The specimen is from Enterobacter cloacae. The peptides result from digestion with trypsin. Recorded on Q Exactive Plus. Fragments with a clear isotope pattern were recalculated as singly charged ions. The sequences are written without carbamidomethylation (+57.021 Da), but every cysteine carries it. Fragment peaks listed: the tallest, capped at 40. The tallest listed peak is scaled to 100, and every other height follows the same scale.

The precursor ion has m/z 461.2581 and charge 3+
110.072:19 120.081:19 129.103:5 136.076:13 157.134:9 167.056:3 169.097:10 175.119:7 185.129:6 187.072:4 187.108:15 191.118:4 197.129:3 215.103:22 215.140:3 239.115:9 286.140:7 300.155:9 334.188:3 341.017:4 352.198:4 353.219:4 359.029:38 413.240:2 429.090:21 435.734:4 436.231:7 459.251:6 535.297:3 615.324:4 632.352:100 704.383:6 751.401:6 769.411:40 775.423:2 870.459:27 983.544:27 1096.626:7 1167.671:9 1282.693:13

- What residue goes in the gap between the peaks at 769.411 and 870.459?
  The spacing comes out at 101.048. That corresponds to threonine (T), residue mass 101.048.

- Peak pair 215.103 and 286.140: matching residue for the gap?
  Observed difference: 71.037. Matching residue: alanine (A). Residue mass: 71.037.

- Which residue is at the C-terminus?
  Arginine (R)

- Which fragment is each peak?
  175.119 -> y1, 436.231 -> y3, 535.297 -> y4, 632.352 -> y5, 769.411 -> y6, 870.459 -> y7, 435.734 -> y7++, 983.544 -> y8, 1096.626 -> y9, 1167.671 -> y10, 1282.693 -> y11, 215.103 -> b2, 286.140 -> b3, 615.324 -> y5-NH3, 187.108 -> a2, 157.134 -> int. AI-CO, 185.129 -> int. AI, 187.072 -> int. DA, 197.129 -> int. PV, 215.140 -> int. LT, 239.115 -> int. TH, 300.155 -> int. DAI, 334.188 -> int. HPV, 352.198 -> int. LTH, 413.240 -> int. DAIL, 110.072 -> immonium H, 120.081 -> immonium F

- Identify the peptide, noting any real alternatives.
  1) VDAILTHPVFNR | almost certain, 99%

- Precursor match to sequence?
  The theoretical m/z is 461.2577, which gives an error of +0.8 ppm.

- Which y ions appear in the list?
  y1, y3, y4, y5, y6, y7, y8, y9, y10 and y11.

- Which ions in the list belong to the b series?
  b2 and b3.

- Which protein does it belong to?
  Glycine dehydrogenase (decarboxylating) (gcvP, A0A7H8UD56), residues 470 to 481.